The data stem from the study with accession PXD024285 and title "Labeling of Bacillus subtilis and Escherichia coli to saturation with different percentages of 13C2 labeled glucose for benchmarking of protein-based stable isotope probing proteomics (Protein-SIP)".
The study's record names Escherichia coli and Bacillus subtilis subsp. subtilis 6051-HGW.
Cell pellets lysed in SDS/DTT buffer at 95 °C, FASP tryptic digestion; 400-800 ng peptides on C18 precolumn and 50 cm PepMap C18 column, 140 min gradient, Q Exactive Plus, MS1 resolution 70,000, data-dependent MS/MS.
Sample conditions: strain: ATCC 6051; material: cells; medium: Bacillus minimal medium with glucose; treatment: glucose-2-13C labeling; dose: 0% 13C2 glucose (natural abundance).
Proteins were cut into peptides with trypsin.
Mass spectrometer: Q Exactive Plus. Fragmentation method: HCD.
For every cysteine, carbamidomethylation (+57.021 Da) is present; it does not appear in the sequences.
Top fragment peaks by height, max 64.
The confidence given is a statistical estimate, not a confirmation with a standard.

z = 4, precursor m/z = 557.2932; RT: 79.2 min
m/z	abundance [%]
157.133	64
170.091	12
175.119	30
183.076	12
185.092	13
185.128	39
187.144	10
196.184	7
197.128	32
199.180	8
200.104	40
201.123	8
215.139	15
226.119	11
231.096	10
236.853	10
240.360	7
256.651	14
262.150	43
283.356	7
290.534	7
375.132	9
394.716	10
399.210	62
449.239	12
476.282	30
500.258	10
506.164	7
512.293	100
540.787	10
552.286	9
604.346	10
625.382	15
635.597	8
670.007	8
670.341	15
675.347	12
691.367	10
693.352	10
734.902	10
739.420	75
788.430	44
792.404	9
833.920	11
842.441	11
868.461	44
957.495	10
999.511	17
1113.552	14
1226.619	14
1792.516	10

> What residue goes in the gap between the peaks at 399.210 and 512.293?
The step is 113.083; leucine or isoleucine (L/I) has residue mass 113.084 and matches it.

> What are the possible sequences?
#1 IAQTETDKLLNMENILHSR (confidence 99%)

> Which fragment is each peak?
* 157.133 = a2
* 175.119 = y1
* 185.128 = b2
* 200.104 = int. AQ
* 231.096 = int. TE
* 256.651 = y4²⁺
* 262.150 = y2
* 375.132 = int. NME
* 399.210 = y3
* 500.258 = y8²⁺
* 512.293 = y4
* 625.382 = y5
* 739.420 = y6
* 792.404 = b14-H2O²⁺
* 833.920 = y14-NH3²⁺
* 842.441 = y14²⁺
* 868.461 = y7
* 957.495 = y16²⁺
* 999.511 = y8
* 1113.552 = y9
* 1226.619 = y10

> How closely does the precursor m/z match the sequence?
The m/z should be 557.2941 in theory, so the error is -1.7 ppm.

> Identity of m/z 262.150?
m/z 262.150, ion y2, the last 2 residues (SR), charge 1+.